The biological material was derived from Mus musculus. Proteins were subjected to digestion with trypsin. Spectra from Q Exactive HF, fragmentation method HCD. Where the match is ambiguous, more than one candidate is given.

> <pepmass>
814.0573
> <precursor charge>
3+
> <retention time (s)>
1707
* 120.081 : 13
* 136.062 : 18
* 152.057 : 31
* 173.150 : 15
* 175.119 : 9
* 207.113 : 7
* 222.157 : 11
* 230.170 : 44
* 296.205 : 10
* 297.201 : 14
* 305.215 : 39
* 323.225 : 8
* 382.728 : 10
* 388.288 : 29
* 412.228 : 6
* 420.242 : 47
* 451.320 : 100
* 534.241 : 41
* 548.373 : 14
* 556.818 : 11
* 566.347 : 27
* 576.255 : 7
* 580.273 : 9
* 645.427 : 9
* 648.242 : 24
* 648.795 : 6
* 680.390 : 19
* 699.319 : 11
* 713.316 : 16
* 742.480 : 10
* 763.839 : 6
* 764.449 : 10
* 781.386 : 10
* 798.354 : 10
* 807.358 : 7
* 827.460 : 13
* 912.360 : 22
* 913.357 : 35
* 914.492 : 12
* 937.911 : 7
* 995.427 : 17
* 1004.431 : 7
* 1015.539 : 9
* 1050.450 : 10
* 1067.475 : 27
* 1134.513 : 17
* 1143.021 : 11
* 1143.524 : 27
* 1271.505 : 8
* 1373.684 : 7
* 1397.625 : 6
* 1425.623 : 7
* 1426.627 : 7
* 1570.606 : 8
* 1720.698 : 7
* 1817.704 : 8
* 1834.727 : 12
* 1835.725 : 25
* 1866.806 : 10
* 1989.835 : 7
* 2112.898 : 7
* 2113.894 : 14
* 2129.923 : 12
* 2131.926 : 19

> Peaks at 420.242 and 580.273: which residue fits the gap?
A difference of 160.031 is observed; it matches cysteine (C) with carbamidomethylation, residue mass 160.031.

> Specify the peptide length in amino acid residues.
It has 15 residues.

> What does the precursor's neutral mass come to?
From (m/z − 1.00728) × 3 we get 2439.150 Da.

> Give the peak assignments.
| m/z | ion |
|---|---|
| 451.320 | y1 +K(+304.21) |
| 566.347 | y2 +D |
| 680.390 | y3 +N |
| 827.460 | y4 +F |
| 914.492 | y5 +S |
| 1015.539 | y6 +T |
| 1373.684 | y9 +TQE |
| 420.242 | b1 +(+304.21)-D |
| 580.273 | b2 +C(+57.02) |
| 1067.475 | b6 |
| 534.241 | b6^2+ |
| 648.795 | b8^2+ +TQ |
| 1425.623 | b9 +E |
| 713.316 | b9^2+ |
| 763.839 | b10^2+ +T |
| 807.358 | b11^2+ +S |
| 937.911 | b13^2+ +FN |
| 1989.835 | b14 +D |
| 995.427 | b14^2+ |
| 1050.450 | b6-NH3 |
| 576.255 | b7-NH3^2+ |
| 798.354 | b11-H2O^2+ |
| 1397.625 | a9 |
| 120.081 | F immonium |
| 305.215 | cleaved tag |
| 1426.627 | b9 13C |

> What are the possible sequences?
(+304.21)-DC(+57.02)SREDTQETSFNDK(+304.21) (near certain)